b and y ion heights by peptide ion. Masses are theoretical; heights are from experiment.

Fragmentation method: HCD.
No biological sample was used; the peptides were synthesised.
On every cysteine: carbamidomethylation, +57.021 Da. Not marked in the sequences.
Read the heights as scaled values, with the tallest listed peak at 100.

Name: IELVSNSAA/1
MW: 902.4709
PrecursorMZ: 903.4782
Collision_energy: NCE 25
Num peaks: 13
243.13 34 b2
248.12 7 y3
356.22 100 b3
362.17 8 y4
449.20 45 y5
455.29 51 b4
542.32 21 b5
548.27 21 y6
656.36 19 b6
661.35 21 y7
743.39 42 b7
790.39 1 y8
814.43 25 b8

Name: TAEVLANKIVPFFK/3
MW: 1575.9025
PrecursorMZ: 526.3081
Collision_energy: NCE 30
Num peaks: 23
147.11 7 y1
173.09 30 b2
269.65 6 y4++
294.18 17 y2
302.13 20 b3
319.19 1 y5++
401.20 12 b4
414.23 2 b8++
441.25 7 y3
496.80 13 y8++
514.29 7 b5
532.32 14 y9++
538.30 100 y4
585.32 7 b6
588.86 12 y10++
637.37 35 y5
702.92 4 y12++
750.45 31 y6
827.46 8 b8
940.55 5 b9
992.59 9 y8
1063.63 9 y9
1176.71 4 y10

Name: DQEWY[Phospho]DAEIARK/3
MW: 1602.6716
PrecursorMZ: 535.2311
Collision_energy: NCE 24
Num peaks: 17
147.11 13 y1
244.09 51 b2
244.17 9 y4++
303.21 2 y2
308.69 2 y5++
344.21 9 y6++
373.14 13 b3
374.25 11 y3
401.72 3 y7++
487.34 15 y4
523.24 37 y8++
616.28 96 y9++
616.38 6 y5
680.80 100 y10++
687.41 2 y6
802.44 2 y7
1045.47 5 y8

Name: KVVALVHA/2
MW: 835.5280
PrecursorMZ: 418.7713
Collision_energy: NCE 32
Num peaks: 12
227.11 100 y2
228.17 8 b2
326.18 21 y3
327.24 3 b3
374.25 3 b7++
398.28 2 b4
439.27 8 y4
510.30 17 y5
511.36 9 b5
609.37 35 y6
610.43 8 b6
708.44 16 y7